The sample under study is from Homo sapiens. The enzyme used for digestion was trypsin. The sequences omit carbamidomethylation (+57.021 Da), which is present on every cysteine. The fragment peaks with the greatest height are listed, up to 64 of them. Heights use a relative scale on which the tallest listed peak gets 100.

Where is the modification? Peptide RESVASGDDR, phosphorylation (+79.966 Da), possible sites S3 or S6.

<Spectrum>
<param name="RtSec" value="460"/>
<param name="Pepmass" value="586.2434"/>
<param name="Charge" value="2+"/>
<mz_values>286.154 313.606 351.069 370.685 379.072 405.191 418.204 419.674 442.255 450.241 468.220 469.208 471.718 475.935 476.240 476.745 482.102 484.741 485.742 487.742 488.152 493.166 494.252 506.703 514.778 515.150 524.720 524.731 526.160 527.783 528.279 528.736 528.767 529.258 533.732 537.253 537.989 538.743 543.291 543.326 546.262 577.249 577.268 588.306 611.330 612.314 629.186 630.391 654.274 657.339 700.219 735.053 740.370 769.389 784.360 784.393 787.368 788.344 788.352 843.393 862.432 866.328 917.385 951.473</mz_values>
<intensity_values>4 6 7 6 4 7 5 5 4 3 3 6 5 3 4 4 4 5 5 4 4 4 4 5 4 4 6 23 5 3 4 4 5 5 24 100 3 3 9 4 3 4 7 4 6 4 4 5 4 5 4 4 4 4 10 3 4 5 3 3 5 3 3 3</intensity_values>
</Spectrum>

The modification sits at S6, so the peptide is RESVAS[Phospho]GDDR. Placement on S6 fits b5 at 543.291, y5 at 629.186 and y6 at 700.219; placement on S3 does not.

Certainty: almost certain
Labelled peaks: 286.154 b2, 537.253 parent-H3PO4^2, 543.291 b5, 612.314 b6-H3PO4, 629.186 y5, 700.219 y6, 784.360 b8-H3PO4, 788.352 y8-H3PO4, 917.385 y9-H3PO4